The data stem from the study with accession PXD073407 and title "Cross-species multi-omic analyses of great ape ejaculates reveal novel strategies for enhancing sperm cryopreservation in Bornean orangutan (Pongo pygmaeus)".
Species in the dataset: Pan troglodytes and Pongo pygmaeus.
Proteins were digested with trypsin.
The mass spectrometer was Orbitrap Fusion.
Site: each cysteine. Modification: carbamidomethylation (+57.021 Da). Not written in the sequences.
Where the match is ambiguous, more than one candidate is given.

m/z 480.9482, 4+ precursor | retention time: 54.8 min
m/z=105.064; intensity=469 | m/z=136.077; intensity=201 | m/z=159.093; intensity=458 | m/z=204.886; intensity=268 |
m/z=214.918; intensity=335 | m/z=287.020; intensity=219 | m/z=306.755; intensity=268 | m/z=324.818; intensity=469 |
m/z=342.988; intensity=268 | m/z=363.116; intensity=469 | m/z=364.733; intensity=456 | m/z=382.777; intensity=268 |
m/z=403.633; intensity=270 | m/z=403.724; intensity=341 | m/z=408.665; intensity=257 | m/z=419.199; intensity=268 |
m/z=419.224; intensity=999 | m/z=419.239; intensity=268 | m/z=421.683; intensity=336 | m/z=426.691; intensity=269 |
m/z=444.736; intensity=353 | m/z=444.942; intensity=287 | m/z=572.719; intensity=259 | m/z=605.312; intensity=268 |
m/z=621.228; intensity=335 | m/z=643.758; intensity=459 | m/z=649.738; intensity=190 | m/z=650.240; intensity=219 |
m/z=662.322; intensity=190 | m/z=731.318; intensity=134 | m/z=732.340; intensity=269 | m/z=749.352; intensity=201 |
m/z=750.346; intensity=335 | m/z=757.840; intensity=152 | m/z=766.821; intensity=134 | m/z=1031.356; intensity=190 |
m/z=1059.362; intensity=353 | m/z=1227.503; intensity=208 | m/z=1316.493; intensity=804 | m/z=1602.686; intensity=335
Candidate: SCAAAGTECLISGWGNTK plus a calcium ion in place of two protons (+37.947 Da), site not determined - tentative
Precursor neutral mass: 1919.764 Da
Peak identities: 159.09 is imm(W) | 419.22 is y4 | 605.31 is y5 | 662.32 is y6 | 732.34 is y7-NH3 | 749.35 is y7 | 1031.36 is a10 | 1059.36 is b10 | 1316.49 is b13 | 1602.69 is y15